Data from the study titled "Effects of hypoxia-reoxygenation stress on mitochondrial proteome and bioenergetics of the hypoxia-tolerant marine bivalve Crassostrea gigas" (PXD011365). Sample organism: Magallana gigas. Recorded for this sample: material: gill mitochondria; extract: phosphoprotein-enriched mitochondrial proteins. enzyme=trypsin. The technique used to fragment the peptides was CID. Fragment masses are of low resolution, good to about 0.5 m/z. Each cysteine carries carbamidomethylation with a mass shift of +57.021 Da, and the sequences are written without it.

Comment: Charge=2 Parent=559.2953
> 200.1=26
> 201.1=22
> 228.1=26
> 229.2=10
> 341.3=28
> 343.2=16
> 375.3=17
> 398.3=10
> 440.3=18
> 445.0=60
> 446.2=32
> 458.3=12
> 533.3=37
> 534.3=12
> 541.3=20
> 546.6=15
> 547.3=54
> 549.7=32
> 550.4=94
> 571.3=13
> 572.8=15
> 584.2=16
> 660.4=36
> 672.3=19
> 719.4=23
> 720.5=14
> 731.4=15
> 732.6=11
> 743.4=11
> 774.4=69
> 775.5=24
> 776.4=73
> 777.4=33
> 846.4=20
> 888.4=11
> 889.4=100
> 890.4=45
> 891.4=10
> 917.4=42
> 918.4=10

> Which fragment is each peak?
375.3 y3+, 547.3 y5+, 660.4 y6+, 731.4 y7+, 846.4 y8+, 917.4 y9+, 201.1 b2+, 458.3 b5+, 571.3 b6+, 672.3 b7+, 743.4 b8+, 440.3 b5-H2O+, 550.4 precursor-H2O++, 918.4 y9+ iso1

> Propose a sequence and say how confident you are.
- SLADALTAAER | 99%

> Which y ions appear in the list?
y3, y5, y6, y7, y8 and y9.